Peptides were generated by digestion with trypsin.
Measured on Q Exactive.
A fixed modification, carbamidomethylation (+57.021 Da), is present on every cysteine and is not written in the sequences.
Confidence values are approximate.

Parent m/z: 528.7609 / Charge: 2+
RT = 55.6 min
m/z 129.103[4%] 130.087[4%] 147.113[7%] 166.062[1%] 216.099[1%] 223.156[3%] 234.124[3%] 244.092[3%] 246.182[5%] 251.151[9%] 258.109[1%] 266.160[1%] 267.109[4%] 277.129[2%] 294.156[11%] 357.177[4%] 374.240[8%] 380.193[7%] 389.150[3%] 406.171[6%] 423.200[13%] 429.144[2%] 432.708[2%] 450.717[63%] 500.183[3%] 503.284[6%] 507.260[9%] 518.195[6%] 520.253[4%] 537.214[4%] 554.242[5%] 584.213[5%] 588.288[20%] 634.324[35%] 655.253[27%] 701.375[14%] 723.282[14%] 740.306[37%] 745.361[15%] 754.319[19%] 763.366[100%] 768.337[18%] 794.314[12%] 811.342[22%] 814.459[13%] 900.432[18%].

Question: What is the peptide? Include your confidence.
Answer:
* [+43.0058]-LHEMEGAVK: highly likely

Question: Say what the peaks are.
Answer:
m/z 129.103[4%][a1] 130.087[4%][y1-NH3] 147.113[7%][y1] 166.062[1%][?] 216.099[1%][?] 223.156[3%][?] 234.124[3%][?] 244.092[3%][?] 246.182[5%][y2] 251.151[9%][?] 258.109[1%][internal EGA] 266.160[1%][a2] 267.109[4%][internal HE] 277.129[2%][?] 294.156[11%][b2] 357.177[4%][internal EGAV] 374.240[8%][y4] 380.193[7%][?] 389.150[3%][internal MEGA] 406.171[6%][b7++] 423.200[13%][b3] 429.144[2%][?] 432.708[2%][?] 450.717[63%][y8++] 500.183[3%][?] 503.284[6%][y5] 507.260[9%][?] 518.195[6%][?] 520.253[4%][precursor-NH3++] 537.214[4%][?] 554.242[5%][b4] 584.213[5%][?] 588.288[20%][?] 634.324[35%][y6] 655.253[27%][?] 701.375[14%][?] 723.282[14%][?] 740.306[37%][b6] 745.361[15%][y7-H2O] 754.319[19%][?] 763.366[100%][y7] 768.337[18%][?] 794.314[12%][?] 811.342[22%][b7] 814.459[13%][?] 900.432[18%][y8].

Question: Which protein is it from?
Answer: Myosin-11 (MYH11, P35749), residues 1801 to 1809.

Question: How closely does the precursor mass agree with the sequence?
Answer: Calculated m/z: 528.7608; error: +0.3 ppm.

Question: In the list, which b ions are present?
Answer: b2, b3, b4, b6 and b7.

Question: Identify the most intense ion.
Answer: m/z 763.366: y7, the last 7 residues (EMEGAVK), charge 1+.